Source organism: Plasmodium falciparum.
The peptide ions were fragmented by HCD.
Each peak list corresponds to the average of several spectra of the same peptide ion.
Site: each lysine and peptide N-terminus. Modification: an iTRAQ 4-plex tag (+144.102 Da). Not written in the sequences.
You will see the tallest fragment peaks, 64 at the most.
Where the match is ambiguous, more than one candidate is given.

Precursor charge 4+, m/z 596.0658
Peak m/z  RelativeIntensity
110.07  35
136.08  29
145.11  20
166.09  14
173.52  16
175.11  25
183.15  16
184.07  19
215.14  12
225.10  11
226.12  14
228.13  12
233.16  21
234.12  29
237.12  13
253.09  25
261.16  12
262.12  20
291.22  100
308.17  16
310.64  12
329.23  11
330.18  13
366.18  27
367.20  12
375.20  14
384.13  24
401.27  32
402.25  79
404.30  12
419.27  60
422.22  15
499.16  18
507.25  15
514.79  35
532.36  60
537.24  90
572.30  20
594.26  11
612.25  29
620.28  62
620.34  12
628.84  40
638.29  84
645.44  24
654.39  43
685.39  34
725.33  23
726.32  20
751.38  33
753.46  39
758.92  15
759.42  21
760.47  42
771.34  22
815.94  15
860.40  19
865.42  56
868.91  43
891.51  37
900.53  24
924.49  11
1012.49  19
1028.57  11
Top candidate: YNDTLNFILDHMDILQK
Estimated confidence: confident, 99%
Also possible: none close
Chemical formula: C102[13C]6H169N25[15N]2O31S
Cleavages seen: 16 of 16
Residues whose order the peaks leave open: none
Ions assigned: 291.22 y1, 419.27 y2, 532.36 y3, 645.44 y4, 760.47 y5, 891.51 y6, 1028.57 y7, 514.79 y7++, 572.30 y8++, 628.84 y9++, 685.39 y10++, 758.92 y11++, 815.94 y12++, 308.17 b1, 422.22 b2, 537.24 b3, 638.29 b4, 751.38 b5, 865.42 b6, 1012.49 b7, 868.91 b13++, 401.27 y2-H2O, 402.25 y2-NH3, 620.34 y9-NH3++, 620.28 b4-H2O, 860.40 b13-NH3++, 215.14 TL internal, 225.10 DH-CO internal, 228.13 LN internal, 233.16 FI-CO internal, 234.12 NF-CO internal, 253.09 DH internal, 261.16 FI internal, 262.12 NF internal, 366.18 LDH internal, 375.20 LNF internal, 384.13 DHM internal, 499.16 DHMD internal, 110.07 imm. H, 136.08 imm. Y, 145.11 whole tag, 759.42 y11++ iso1